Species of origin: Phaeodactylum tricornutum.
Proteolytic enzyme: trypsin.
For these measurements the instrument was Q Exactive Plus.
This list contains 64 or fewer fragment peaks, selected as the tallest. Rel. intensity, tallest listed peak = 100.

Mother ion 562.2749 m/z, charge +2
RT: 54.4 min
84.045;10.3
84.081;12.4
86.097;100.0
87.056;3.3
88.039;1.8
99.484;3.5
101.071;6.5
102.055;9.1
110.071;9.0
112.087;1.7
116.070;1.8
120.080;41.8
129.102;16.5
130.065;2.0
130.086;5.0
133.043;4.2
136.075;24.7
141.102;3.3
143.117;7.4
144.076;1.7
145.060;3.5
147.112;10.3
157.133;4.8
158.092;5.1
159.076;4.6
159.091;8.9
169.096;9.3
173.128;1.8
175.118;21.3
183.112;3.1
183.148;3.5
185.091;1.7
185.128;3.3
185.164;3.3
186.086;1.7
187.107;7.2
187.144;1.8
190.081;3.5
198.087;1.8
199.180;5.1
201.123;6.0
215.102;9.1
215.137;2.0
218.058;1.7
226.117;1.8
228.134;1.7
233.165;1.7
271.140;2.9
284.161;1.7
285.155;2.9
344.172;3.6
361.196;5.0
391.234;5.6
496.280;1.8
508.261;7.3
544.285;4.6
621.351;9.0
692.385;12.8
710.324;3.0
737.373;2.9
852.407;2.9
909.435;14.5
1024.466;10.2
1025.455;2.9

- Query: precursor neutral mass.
  The expression (m/z − 1.00728) × 2 evaluates to 1122.535 Da.

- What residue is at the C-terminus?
  R, arginine.

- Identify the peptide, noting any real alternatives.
  VDGC[Carbamidomethyl]ALFWR
P(correct): 0.90
Alternative assignments: none

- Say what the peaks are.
  86.10 -> imm L/I, 120.08 -> imm F, 175.12 -> y1, 909.44 -> y7, 692.39 -> y5, 1024.47 -> y8, 215.10 -> b2, 621.35 -> y4, 159.09 -> imm W, 508.26 -> y3, 187.11 -> a2, 158.09 -> y1-NH3, 361.20 -> y2, 157.13 -> int AL-CO, 133.04 -> imm C(cam), 344.17 -> y2-NH3, 185.13 -> int AL, 852.41 -> y6, 88.04 -> imm D, 112.09 -> imm R-NH3, 218.06 -> int GC[Carbamidomethyl]

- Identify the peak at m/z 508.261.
  The peak at m/z 508.261 belongs to y3, i.e. the last 3 residues (FWR), charge 1+.